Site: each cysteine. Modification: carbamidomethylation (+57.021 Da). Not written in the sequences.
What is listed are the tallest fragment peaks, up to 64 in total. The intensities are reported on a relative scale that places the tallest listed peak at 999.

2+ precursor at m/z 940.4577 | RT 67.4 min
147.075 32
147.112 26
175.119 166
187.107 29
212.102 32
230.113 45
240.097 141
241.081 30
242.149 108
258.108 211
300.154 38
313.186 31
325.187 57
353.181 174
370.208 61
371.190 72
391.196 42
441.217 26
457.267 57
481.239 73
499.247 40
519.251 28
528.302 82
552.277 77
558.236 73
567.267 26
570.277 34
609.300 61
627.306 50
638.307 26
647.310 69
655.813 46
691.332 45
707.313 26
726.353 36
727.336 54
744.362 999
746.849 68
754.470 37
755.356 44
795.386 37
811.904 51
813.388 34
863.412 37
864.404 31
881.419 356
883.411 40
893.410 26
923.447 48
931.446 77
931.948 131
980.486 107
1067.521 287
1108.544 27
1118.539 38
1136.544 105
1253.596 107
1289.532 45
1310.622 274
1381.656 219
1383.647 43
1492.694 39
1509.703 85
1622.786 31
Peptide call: EQLQAGWSVHPGAQTDR
Confidence: 99%
Also possible: none found
Mods: none | Bonds covered: 13 of 16 | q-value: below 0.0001 | Protein match: Rabphilin-3A (Rph3a, P47708) | Position in protein: 23-39 | Taxon: Mus musculus | Precursor neutral mass: 1878.901 Da | Stretches of unproven order: E1-Q2, G12-A13, T15-D16
Fragment ions: 175.119: y1; 187.107: SV internal; 230.113: a2; 240.097: b2-18; 241.081: b2-17; 242.149: QL internal; 258.108: b2; 313.186: LQA internal; 353.181: b3-18; 370.208: QLQ internal; 371.190: b3; 391.196: y3; 441.217: y8^2; 481.239: b4-18; 499.247: b4; 519.251: y4; 552.277: b5-18; 609.300: b6-18; 627.306: b6; 647.310: y6; 655.813: y12^2; 691.332: y13^2; 726.353: y7-18; 727.336: y7-17; 744.362: y7; 746.849: y14-17^2; 755.356: y14^2; 811.904: y15^2; 813.388: b7; 863.412: y8-18; 881.419: y8; 931.446: precursor-18^2; 931.948: precursor-17^2; 980.486: y9; 1067.521: y10; 1108.544: a10; 1118.539: b10-18; 1136.544: b10; 1253.596: y11; 1310.622: y12; 1381.656: y13; 1492.694: y14-17; 1509.703: y14; 1622.786: y15

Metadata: The sample was obtained from Mus musculus. Conditions of this sample: genotype: wild type. Peptides were generated by digestion with trypsin. Measured on Q Exactive Plus (HCD).